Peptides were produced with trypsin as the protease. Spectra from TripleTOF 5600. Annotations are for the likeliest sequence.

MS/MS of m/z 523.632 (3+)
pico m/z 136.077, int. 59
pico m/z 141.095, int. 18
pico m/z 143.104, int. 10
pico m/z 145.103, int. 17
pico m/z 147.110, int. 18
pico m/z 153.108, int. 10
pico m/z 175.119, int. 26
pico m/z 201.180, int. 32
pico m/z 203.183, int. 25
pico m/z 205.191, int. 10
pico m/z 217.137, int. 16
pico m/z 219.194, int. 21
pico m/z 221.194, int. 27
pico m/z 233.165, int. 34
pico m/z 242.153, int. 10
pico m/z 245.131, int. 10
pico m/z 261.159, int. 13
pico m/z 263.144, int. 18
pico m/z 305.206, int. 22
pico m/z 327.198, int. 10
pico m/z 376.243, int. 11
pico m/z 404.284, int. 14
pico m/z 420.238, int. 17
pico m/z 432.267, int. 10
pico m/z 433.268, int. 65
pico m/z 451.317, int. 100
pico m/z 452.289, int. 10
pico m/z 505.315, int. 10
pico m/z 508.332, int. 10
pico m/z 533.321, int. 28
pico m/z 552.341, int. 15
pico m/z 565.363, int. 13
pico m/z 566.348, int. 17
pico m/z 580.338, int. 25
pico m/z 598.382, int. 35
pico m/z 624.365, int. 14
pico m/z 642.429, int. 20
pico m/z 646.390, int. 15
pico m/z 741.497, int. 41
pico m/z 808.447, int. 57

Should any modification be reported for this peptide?
Yes, this peptide has an iTRAQ 8-plex tag on the N-terminus and an iTRAQ 8-plex tag on K7.

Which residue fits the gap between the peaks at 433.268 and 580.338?
For a gap of 147.070, the match is phenylalanine (F), with residue mass 147.068.

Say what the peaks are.
451.317 y1 +K[iTRAQ8plex]
598.382 y2 +F
433.268 b1 +[iTRAQ8plex]-Q
580.338 b2 +F
808.447 b4 +LD
552.341 a2
136.077 imm Y

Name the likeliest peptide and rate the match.
[iTRAQ8plex]-QFLDYFK[iTRAQ8plex] (0.99)

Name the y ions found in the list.
y1 and y2.

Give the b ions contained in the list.
b1, b2 and b4.

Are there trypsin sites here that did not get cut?
Zero missed sites.